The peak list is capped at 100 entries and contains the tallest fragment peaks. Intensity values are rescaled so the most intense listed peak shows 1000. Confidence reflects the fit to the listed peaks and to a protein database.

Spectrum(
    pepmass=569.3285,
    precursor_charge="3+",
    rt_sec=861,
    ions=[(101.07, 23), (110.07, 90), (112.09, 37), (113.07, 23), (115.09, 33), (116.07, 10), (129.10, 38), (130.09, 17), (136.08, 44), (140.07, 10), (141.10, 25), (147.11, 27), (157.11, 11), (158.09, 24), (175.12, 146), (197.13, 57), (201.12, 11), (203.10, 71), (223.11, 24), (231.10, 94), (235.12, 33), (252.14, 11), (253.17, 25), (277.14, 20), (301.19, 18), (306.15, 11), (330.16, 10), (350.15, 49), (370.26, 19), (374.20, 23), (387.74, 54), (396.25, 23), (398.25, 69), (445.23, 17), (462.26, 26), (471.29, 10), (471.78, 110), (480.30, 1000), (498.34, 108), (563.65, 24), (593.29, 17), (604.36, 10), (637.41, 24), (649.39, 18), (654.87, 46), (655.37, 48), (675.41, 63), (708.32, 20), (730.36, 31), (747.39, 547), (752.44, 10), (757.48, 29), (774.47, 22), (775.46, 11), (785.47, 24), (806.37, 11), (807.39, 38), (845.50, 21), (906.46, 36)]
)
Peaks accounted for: {"a2": 101.07, "immonium H": 110.07, "immonium R-NH3": 112.09, "y1-H2O": 157.11, "y1-NH3": 158.09, "y1": 175.12, "internal PH": 235.12, "internal PAH": 306.15, "internal PHD": 350.15, "a4": 370.26, "b7(2+)": 374.20, "y6-NH3(2+)": 387.74, "y6(2+)": 396.25, "b4": 398.25, "internal PAHR": 462.26, "y8-NH3(2+)": 471.78, "y8(2+)": 480.30, "y4": 498.34, "p-NH3(3+)": 563.65, "y5-NH3": 637.41, "y11(2+)": 654.87, "y11(2+) 13C": 655.37, "b7-NH3": 730.36, "b7": 747.39, "y6-NH3": 774.47, "y7-NH3": 845.50}
Top candidate: GALRPHDPAHRPLLR (confidence 0.90)
PTMs: none | Theoretical neutral mass: 1704.9648 Da | Intensity explained: 75% | Cleavages seen: 5 of 14 | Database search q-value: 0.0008 | Organism: Homo sapiens | Peptide ends: one end was not made by the enzyme | Stretches of unproven order: G1-R4, P5-D7, P8-A9, H10-R11, P12-L14

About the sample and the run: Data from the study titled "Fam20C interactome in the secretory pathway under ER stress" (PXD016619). Derived from Homo sapiens. Experimental condition: strain: HepG2; material: cells; genotype: FLAG-tagged Fam20C overexpression; extract: anti-FLAG immunoprecipitation, in-gel digest. Proteins were digested with trypsin. Acquisition details: instrument Q Exactive, fragmentation HCD.